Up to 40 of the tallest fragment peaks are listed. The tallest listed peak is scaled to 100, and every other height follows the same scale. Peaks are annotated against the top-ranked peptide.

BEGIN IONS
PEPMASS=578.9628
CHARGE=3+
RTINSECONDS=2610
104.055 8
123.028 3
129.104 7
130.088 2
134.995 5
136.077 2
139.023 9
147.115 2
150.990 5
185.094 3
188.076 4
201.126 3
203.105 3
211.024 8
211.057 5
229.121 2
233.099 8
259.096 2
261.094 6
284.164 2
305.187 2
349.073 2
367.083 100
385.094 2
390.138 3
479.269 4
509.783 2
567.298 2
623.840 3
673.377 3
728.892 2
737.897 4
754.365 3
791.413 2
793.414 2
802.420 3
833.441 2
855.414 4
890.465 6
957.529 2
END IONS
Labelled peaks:
147.115: y(1) +K
305.187: y(3) +GT
833.441: y(7)
890.465: y(8) +G
509.783: y(9)(2+) +K
567.298: y(10)(2+) +D
623.840: y(11)(2+) +L
673.377: y(12)(2+) +V
737.897: y(13)(2+) +E
802.420: y(14)(2+) +E
261.094: b(2) +ME
390.138: b(3) +E
129.104: y(1)-H2O
130.088: y(1)-NH3
728.892: y(13)-H2O(2+)
793.414: y(14)-H2O(2+)
233.099: a(2)
104.055: Imm-M
Match: MEEVLDKGPFFHGTK
Estimated confidence: near certain, 99%
Theoretical neutral mass: 1733.8447 Da
Intensity explained: 28%
Bonds covered: 10 of 14
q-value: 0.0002
From protein: NAD(+)--rifampin ADP-ribosyltransferase (arr, A0AAW9K1A3)
Organism: Carnobacterium maltaromaticum
Neutral mass: 1733.867 Da
Stretches of unproven order: P9-H12, G13-T14

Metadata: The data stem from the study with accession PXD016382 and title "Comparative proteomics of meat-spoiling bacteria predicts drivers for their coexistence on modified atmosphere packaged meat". Recorded for this sample: material: bacterial cells; medium: meat simulation medium; time: exponential growth phase. Cleaved with trypsin. These are HCD spectra acquired on Q Exactive HF-X.